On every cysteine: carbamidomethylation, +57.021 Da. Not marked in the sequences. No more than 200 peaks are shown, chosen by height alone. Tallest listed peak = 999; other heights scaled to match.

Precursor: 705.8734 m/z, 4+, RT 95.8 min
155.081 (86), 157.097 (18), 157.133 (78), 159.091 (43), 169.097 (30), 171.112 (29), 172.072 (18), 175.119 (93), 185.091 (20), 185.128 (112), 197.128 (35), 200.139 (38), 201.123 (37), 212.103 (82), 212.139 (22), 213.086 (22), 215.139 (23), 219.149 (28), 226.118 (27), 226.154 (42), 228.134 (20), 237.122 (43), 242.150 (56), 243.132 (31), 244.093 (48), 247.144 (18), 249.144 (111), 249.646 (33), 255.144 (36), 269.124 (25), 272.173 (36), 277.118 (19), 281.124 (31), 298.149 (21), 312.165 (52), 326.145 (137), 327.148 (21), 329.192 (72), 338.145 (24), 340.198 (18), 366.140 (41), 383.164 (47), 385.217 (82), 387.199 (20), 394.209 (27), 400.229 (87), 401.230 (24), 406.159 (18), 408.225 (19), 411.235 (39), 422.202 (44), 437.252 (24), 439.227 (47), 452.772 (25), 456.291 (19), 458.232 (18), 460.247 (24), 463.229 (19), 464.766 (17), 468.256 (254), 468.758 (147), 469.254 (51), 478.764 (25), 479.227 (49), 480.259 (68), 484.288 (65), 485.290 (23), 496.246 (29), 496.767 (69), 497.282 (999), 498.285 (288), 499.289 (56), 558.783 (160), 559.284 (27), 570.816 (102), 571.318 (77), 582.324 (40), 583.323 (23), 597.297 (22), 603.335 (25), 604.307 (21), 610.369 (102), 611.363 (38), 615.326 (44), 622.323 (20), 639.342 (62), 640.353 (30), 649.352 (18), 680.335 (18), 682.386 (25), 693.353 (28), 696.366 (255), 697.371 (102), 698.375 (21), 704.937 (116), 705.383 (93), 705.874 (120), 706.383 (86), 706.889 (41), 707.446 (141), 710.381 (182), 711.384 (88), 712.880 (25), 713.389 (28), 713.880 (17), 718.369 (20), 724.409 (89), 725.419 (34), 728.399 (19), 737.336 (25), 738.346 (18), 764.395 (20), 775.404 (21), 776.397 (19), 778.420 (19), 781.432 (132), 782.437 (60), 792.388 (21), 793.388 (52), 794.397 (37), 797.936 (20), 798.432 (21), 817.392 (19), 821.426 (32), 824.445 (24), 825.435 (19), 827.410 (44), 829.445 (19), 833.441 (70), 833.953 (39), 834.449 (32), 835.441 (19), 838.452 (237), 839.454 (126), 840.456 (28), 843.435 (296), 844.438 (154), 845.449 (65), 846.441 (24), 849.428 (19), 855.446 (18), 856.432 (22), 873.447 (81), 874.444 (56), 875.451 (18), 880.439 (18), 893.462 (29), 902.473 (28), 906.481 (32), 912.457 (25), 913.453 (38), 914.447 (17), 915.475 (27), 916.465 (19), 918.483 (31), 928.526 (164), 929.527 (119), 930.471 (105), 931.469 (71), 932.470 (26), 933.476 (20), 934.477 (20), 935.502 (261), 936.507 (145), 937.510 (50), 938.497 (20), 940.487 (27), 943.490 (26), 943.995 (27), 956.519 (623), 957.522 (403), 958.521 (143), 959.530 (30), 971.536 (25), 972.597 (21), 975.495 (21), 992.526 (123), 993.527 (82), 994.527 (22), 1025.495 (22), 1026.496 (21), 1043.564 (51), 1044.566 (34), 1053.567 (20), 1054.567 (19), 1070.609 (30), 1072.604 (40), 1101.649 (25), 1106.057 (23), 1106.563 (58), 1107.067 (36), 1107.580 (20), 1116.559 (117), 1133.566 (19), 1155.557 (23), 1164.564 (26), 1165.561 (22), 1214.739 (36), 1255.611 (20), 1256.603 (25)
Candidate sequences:
1. IDRVPDFIPKDQIGAYGPGGNIPAGPR 99%
Mods: none | Formula: C127H198N36O37 | Mass error: -2.6 ppm | Share of listed intensity explained: 65% | Bond coverage: 19 of 26 | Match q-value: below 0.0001 | Order taken from the database: I1-R3, P5-D6, K10-Q12, I13-G14, A15-Y16
Peak identities: int GP = 155.08 | int PA = 169.10 | int IG = 171.11 | int GN = 172.07 | y(1) = 175.12 | int PD-CO = 185.09 | int VP = 197.13 | int NI-CO = 200.14 | a(2) = 201.12 | int GPG = 212.10 | int PD = 213.09 | int PAG = 226.12 | int PK = 226.15 | int NI = 228.13 | int QI = 242.15 | int DQ = 244.09 | y(5)^2 = 249.14 | y(5)^2+i = 249.65 | y(2)-NH3 = 255.14 | int GPGG = 269.12 | y(2) = 272.17 | y(3)-NH3 = 312.17 | int PGGN = 326.15 | int PGGN+i = 327.15 | y(3) = 329.19 | b(3) = 385.22 | y(4) = 400.23 | y(4)+i = 401.23 | int PGGNI = 439.23 | a(4) = 456.29 | y(10)^2 = 468.26 | y(10)^2+i = 468.76 | b(8)^2 = 478.76 | y(5)-NH3 = 480.26 | b(4) = 484.29 | b(4)+i = 485.29 | y(11)^2 = 496.77 | y(5) = 497.28 | y(5)+i = 498.29 | y(5)+2i = 499.29 | int PKDQI = 582.32 | int PKDQI+i = 583.32 | y(6) = 610.37 | y(19)^3 = 622.32 | int PKDQIG = 639.34 | b(6) = 696.37 | b(6)+i = 697.37 | b(6)+2i = 698.38 | prec^4 = 705.87 | b(12)^2 = 712.88 | y(7) = 724.41 | y(7)+i = 725.42 | b(22)^3 = 775.40 | y(8) = 781.43 | y(8)+i = 782.44 | b(14)^2 = 797.94 | b(14)^2+i = 798.43 | y(9)-NH3 = 821.43 | b(15)-H2O^2 = 824.45 | y(9) = 838.45 | y(9)+i = 839.45 | y(9)+2i = 840.46 | b(7) = 843.44 | b(7)+i = 844.44 | b(7)+2i = 845.45 | y(10)-NH3 = 918.48 | a(8) = 928.53 | a(8)+i = 929.53 | y(10) = 935.50 | y(10)+i = 936.51 | y(10)+2i = 937.51 | b(17)^2 = 943.49 | b(17)^2+i = 944.00 | b(8) = 956.52 | b(8)+i = 957.52 | b(8)+2i = 958.52 | b(8)+3i = 959.53 | y(11)-NH3 = 975.50 | y(11) = 992.53 | y(11)+i = 993.53 | y(11)+2i = 994.53 | b(9) = 1053.57 | b(9)+i = 1054.57 | b(21)^2 = 1106.06 | b(21)^2+i = 1106.56 | b(21)^2+2i = 1107.07

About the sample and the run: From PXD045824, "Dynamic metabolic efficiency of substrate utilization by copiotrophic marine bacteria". Organisms in this study: Alteromonas macleodii and Ruegeria pomeroyi DSS-3. Digestion protease: trypsin. The spectra were recorded on Orbitrap Fusion.